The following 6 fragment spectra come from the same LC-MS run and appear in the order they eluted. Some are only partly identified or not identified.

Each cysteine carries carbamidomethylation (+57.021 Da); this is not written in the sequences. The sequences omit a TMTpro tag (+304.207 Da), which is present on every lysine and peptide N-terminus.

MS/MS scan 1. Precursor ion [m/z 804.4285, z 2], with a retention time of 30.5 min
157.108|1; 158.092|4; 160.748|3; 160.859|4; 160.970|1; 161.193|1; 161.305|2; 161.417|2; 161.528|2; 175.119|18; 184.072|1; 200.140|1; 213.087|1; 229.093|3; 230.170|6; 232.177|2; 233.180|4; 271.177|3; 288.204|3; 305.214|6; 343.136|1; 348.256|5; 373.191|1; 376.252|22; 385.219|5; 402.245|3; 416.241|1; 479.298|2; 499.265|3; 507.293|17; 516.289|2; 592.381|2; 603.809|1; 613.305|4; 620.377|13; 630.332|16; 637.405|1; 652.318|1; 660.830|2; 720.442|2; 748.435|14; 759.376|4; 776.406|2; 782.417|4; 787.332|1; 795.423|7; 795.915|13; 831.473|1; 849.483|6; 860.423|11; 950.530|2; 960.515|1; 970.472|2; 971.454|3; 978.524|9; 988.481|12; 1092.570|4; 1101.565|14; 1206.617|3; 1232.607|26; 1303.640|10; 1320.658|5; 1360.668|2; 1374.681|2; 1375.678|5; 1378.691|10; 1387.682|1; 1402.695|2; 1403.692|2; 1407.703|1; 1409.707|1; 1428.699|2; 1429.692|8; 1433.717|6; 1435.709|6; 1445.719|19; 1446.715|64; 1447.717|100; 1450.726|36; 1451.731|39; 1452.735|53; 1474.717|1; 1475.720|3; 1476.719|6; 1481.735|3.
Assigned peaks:
175.119,y1
288.204,y2
402.245,y3
516.289,y4
630.332,y5
759.376,y6
860.423,y7
988.481,y8
1101.565,y9
1232.607,y10
376.252,b1
507.293,b2
620.377,b3
748.435,b4
849.483,b5
978.524,b6
1092.570,b7
1206.617,b8
1320.658,b9
157.108,y1-H2O
158.092,y1-NH3
271.177,y2-NH3
385.219,y3-NH3
499.265,y4-NH3
613.305,y5-NH3
970.472,y8-H2O
971.454,y8-NH3
831.473,b5-H2O
960.515,b6-H2O
348.256,a1
479.298,a2
592.381,a3
720.442,a4
950.530,a6
795.423,p-H2O^2
795.915,p-NH3^2
343.136,int(NNN)
373.191,int(MLQ)
305.214,cleaved tag
Peptide candidates:
1. AMLQTENNNLR (prob. 0.99)

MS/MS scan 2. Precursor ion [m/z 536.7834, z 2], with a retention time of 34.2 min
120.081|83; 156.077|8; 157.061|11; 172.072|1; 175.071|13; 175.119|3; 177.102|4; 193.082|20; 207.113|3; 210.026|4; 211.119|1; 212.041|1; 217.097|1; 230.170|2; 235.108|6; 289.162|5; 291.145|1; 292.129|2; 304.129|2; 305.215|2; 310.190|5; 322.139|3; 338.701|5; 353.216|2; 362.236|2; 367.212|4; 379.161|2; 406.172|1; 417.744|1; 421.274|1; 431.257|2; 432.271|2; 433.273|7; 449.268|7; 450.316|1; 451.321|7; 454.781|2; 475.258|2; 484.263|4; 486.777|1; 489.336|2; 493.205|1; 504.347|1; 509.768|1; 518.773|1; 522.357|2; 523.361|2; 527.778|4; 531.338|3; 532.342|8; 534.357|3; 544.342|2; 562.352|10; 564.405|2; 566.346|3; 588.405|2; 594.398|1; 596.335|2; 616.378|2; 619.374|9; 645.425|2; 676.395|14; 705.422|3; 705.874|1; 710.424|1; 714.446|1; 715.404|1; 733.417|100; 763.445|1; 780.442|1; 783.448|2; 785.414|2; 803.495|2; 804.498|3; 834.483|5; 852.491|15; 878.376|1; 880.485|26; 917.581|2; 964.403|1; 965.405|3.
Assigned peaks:
193.082,y2
362.236,b1
449.268,b2
562.352,b3
619.374,b4
676.395,b5
733.417,b6
880.485,b7
175.071,y2-H2O
322.139,y3-H2O
379.161,y4-H2O
493.205,y6-H2O
431.257,b2-H2O
544.342,b3-H2O
715.404,b6-H2O
421.274,a2
534.357,a3
705.422,a6
852.491,a7
527.778,p-H2O^2
172.072,int(GGG)
207.113,int(FS-CO)
217.097,int(FS-H2O)
235.108,int(FS)
292.129,int(GFS)
120.081,imm. F
305.215,cleaved tag
Peptide candidates:
1. GSLGGGFSS (prob. 0.99)

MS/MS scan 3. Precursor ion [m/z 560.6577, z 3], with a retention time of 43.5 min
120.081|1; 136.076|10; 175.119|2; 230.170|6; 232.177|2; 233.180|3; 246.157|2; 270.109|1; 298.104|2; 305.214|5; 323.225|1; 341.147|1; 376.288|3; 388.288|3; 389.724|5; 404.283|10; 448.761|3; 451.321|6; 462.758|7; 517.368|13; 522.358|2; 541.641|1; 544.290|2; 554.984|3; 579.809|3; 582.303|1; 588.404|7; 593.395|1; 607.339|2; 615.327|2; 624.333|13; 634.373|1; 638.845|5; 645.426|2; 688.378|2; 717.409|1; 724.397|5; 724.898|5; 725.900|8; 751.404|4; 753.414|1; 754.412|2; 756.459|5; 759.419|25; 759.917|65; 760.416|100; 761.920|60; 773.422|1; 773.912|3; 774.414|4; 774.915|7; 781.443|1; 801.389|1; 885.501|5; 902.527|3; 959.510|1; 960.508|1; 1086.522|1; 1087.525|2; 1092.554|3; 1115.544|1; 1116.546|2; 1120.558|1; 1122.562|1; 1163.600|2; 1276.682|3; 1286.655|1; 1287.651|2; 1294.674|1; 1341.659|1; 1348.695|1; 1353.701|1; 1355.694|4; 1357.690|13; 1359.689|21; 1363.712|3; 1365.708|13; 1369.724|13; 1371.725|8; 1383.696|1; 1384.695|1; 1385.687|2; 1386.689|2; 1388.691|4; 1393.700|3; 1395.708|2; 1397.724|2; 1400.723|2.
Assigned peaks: no assignments
Peptide candidates: not identified

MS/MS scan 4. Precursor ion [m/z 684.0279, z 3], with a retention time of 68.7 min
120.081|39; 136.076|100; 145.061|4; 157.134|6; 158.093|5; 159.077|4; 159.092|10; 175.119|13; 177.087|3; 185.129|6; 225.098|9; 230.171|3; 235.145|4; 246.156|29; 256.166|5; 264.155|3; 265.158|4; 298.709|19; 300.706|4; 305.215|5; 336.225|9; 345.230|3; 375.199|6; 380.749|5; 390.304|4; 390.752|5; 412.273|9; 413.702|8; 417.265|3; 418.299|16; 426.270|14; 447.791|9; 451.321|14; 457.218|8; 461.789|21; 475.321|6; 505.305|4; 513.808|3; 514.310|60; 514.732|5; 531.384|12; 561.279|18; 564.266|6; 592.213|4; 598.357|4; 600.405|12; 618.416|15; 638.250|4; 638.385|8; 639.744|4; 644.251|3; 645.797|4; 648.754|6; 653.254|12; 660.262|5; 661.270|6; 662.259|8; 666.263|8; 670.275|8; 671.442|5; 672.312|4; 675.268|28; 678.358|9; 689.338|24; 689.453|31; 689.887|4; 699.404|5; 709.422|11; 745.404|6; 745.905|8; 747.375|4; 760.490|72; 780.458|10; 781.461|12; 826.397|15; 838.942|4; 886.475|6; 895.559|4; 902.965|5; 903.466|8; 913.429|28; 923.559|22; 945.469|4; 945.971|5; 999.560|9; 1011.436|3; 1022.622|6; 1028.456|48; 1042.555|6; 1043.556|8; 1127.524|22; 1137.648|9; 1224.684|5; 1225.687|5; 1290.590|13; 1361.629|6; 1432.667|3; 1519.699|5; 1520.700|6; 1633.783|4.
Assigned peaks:
175.119,y1
246.156,y2
375.199,y3
561.279,y4
689.338,y5
826.397,y6
413.702,y6^2
913.429,y7
457.218,y7^2
1028.456,y8
514.732,y8^2
1127.524,y9
564.266,y9^2
1290.590,y10
645.797,y10^2
1361.629,y11
1432.667,y12
1519.699,y13
418.299,b1
531.384,b2
618.416,b3
689.453,b4
760.490,b5
923.559,b6
1022.622,b7
1137.648,b8
1224.684,b9
745.404,b11^2
902.965,b13^2
158.093,y1-NH3
672.312,y5-NH3
1011.436,y8-NH3
600.405,b3-H2O
671.442,b4-H2O
390.304,a1
895.559,a6
678.358,p-NH3^3
159.077,int(SA)
225.098,int(SH)
136.076,imm. Y
159.092,imm. W
305.215,cleaved tag
745.905,b11^2 isotope
903.466,b13^2 isotope
1225.687,b9 isotope
1520.700,y13 isotope
Peptide candidates:
1. LLSAAYVDSHQWEAR (prob. 0.99)

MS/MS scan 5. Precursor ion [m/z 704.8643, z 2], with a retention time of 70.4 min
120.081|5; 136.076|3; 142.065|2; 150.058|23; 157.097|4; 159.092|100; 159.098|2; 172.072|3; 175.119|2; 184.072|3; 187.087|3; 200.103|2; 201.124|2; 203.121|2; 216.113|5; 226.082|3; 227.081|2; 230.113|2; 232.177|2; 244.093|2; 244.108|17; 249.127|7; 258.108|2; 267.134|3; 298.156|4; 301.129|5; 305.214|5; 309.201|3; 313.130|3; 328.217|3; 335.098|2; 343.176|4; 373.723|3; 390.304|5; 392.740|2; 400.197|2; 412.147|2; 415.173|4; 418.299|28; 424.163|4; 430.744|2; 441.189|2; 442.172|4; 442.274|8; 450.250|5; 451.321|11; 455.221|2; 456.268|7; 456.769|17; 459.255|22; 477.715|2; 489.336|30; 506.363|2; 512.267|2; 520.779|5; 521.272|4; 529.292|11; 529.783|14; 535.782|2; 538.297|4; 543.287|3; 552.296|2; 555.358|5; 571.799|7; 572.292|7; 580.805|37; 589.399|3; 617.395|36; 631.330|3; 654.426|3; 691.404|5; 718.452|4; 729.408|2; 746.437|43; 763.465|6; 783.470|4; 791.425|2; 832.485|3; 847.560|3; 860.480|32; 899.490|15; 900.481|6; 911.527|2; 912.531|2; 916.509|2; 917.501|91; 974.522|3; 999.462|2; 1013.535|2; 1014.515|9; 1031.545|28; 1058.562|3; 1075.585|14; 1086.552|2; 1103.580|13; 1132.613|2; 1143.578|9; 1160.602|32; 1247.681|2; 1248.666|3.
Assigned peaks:
150.058,y1
249.127,y2
418.299,b1
489.336,b2
617.395,b3
746.437,b4
860.480,b5
917.501,b6
1103.580,b7
1160.602,b8
729.408,b4-NH3
899.490,b6-H2O
900.481,b6-NH3
1086.552,b7-NH3
1143.578,b8-NH3
390.304,a1
589.399,a3
832.485,a5
1075.585,a7
1132.613,a8
157.097,int(GV)
172.072,int(NG)
200.103,int(AQ)
216.113,int(GW-CO)
226.082,int(EN-H2O)
230.113,int(QE-CO)
244.093,int(EN)
244.108,int(GW)
258.108,int(QE)
301.129,int(GWG)
343.176,int(WGV)
400.197,int(GWGV)
415.173,int(NGWG)
159.092,imm. W
305.214,cleaved tag
Peptide candidates:
1. LAQENGWGVM (prob. 0.99)

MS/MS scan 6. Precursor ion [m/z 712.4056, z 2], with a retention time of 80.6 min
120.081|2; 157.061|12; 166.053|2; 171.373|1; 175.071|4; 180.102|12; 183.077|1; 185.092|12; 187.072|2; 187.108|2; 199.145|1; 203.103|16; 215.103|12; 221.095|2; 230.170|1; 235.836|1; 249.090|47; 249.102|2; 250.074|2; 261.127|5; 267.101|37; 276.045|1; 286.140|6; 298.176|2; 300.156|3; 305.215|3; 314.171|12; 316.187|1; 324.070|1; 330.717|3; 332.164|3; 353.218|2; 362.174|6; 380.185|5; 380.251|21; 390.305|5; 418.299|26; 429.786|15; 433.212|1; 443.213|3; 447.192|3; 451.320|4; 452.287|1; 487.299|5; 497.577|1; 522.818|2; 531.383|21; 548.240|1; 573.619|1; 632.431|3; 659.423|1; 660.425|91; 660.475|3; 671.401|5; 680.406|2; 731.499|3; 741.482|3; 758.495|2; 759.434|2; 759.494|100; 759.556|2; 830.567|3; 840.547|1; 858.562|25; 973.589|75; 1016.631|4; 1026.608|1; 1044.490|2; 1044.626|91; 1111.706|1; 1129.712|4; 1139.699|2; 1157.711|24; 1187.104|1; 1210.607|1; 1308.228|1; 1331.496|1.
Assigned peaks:
267.101,y2
380.185,y3
418.299,b1
531.383,b2
660.425,b3
759.494,b4
858.562,b5
973.589,b6
1044.626,b7
1157.711,b8
203.103,y2-CH4SO
249.090,y2-H2O
316.187,y3-CH4SO
362.174,y3-H2O
433.212,y4-H2O
548.240,y5-H2O
741.482,b4-H2O
840.547,b5-H2O
1026.608,b7-H2O
1139.699,b8-H2O
390.305,a1
632.431,a3
731.499,a4
830.567,a5
1016.631,a7
1129.712,a8
680.406,p-CH4SO^2
187.072,int(DA)
187.108,int(VD-CO)
199.145,int(VV)
215.103,int(VD)
261.127,int(IM(ox))
286.140,int(VDA)
300.156,int(DAI)
314.171,int(VVD)
332.164,int(AIM(ox))
443.213,int(EVVD)
447.192,int(DAIM(ox))
305.215,cleaved tag
Peptide candidates:
1. IIEVVDAIM(ox)T (prob. 0.99)

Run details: Sample: Mus musculus. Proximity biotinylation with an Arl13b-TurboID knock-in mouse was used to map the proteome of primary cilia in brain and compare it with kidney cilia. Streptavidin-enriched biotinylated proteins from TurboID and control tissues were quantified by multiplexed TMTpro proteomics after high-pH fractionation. The digesting enzyme was trypsin. Spectra were acquired by HCD fragmentation.